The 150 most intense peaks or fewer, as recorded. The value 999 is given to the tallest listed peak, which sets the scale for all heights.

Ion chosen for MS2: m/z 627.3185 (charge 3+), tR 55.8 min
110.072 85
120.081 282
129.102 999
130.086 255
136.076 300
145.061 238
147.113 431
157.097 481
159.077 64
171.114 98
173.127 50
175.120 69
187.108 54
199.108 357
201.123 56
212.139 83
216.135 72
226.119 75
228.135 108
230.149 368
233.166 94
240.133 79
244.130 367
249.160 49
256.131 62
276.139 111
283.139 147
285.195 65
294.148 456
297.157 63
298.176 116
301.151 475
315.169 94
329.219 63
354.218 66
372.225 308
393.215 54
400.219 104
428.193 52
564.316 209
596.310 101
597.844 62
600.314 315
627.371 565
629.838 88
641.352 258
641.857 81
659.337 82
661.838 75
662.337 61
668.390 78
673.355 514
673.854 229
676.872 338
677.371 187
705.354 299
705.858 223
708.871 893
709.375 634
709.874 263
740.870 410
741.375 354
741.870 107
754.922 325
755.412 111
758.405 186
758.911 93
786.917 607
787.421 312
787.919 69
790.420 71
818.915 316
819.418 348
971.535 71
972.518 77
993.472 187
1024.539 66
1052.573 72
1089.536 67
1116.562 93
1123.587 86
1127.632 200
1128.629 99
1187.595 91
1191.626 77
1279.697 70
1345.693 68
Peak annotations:
| m/z | ion |
|---|---|
| 147.113 | y1 |
| 294.148 | y2 |
| 393.215 | y3 |
| 1191.626 | y10 |
| 596.310 | y10^2 |
| 661.838 | y11^2 |
| 705.354 | y12^2 |
| 740.870 | y13^2 |
| 818.915 | y15^2 |
| 145.061 | b2 |
| 244.130 | b3 |
| 301.151 | b4 |
| 400.219 | b5 |
| 129.102 | y1-H2O |
| 130.086 | y1-NH3 |
| 230.149 | y2-CH4SO |
| 276.139 | y2-H2O |
| 329.219 | y3-CH4SO |
| 971.535 | y8-CH4SO |
| 1127.632 | y10-CH4SO |
| 564.316 | y10-CH4SO^2 |
| 629.838 | y11-CH4SO^2 |
| 1345.693 | y12-CH4SO |
| 673.355 | y12-CH4SO^2 |
| 708.871 | y13-CH4SO^2 |
| 786.917 | y15-CH4SO^2 |
| 226.119 | b3-H2O |
| 283.139 | b4-H2O |
| 216.135 | a3 |
| 372.225 | a5 |
| 228.135 | internal-GVA |
| 315.169 | internal-GVAS |
| 662.337 | y11^2 iso1 |
| 673.854 | y12-CH4SO^2 iso1 |
| 705.858 | y12^2 iso1 |
| 709.375 | y13-CH4SO^2 iso1 |
| 709.874 | y13-CH4SO^2 iso2 |
| 741.375 | y13^2 iso1 |
| 741.870 | y13^2 iso2 |
| 787.421 | y15-CH4SO^2 iso1 |
| 787.919 | y15-CH4SO^2 iso2 |
| 819.418 | y15^2 iso1 |
| 1128.629 | y10-CH4SO iso1 |
Sequence: SGVGVASMGVM[Oxidation]RPELVM[Oxidation]K
Estimated probability: 0.98
Modifications: oxidation on M11 and oxidation on M17 | Formula: C78H138N22O25S3 | Mass error: -1.5 ppm | Share of listed intensity explained: 65% | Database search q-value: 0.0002 | Measured neutral mass: 1878.934 Da | Order taken from the database: S1-G2, G9-L15

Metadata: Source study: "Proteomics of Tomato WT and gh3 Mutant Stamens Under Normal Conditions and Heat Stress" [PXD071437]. The sample was obtained from Solanum lycopersicum. Conditions of this sample: strain: Micro-Tom; material: stamens from 10 mm floral buds. Enzymatic digestion was performed using trypsin. Which instrument? Q Exactive.